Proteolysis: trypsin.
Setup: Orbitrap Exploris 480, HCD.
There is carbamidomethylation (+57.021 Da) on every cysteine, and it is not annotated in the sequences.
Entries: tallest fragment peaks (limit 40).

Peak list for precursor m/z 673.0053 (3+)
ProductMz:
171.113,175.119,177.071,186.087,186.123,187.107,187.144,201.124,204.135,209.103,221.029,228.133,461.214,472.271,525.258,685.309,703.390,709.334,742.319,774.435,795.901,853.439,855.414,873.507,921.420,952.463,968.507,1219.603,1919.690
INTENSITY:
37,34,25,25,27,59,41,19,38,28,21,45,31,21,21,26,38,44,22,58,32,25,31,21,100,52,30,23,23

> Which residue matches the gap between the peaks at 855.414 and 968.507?
For a gap of 113.093, the match is leucine or isoleucine (L/I), with residue mass 113.084.

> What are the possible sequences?
LGGAQAHYGIKPDMTCLGK 0.99

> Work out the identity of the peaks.
y2 204.135, y6 709.334, y8 921.420, y8++ 461.214, y9++ 525.258, y11 1219.603, y14++ 795.901, y18++ 952.463, b2 171.113, b3 228.133, b9 855.414, b10 968.507, y2-H2O 186.123, y2-NH3 187.107, internal GGA 186.087, internal AH 209.103

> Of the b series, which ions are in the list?
b2, b3, b9 and b10.

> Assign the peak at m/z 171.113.
The ion b2 gives the peak at m/z 171.113; it corresponds to the first 2 residues (LG), charge 1+.